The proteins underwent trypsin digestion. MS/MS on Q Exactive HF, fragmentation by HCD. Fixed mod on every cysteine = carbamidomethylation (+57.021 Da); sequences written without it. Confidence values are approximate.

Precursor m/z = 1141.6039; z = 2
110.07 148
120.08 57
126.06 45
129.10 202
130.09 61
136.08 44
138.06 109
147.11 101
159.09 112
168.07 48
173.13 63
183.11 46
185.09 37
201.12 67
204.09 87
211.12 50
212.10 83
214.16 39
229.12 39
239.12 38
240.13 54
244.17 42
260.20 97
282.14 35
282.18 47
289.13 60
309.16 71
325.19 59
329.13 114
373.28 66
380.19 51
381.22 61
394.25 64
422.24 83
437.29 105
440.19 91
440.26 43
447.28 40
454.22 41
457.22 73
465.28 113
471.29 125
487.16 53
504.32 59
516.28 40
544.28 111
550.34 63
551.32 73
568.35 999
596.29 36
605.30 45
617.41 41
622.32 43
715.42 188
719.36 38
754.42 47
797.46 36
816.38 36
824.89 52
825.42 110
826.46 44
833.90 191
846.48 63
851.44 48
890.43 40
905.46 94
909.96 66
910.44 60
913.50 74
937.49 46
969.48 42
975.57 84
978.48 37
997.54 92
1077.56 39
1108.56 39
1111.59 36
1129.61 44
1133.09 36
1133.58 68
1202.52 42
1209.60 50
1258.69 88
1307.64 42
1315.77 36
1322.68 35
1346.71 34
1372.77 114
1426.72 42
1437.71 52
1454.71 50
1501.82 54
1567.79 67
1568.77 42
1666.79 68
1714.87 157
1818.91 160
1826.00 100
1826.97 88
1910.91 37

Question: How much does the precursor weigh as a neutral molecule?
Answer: It comes to 2281.193 Da, via (m/z − 1.00728) × 2.

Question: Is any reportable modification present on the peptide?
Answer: Modifications to report: none.

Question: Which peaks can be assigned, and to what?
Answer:
120.08  immonium F
129.10  y1-H2O
130.09  y1-NH3
147.11  y1
212.10  internal GGP
260.20  y2
289.13  b2
309.16  internal PPN
325.19  internal PNL
329.13  internal CPA
380.19  internal PAPN
422.24  internal PPNI
440.19  b4-NH3
457.22  b4
471.29  y4
551.32  y5-NH3
568.35  y5
622.32  internal PAPNLE
715.42  y6
910.44  b8
913.50  y17^2
975.57  y8
997.54  y19^2
1077.56  y20^2
1133.09  parent-NH3^2
1307.64  b13
1372.77  y13
1426.72  a14
1454.71  b14
1501.82  y14
1567.79  b15
1714.87  b16
1826.00  y17

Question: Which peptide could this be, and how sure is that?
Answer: KCPAPNLEGGPSVFIFPPNIK, 0.99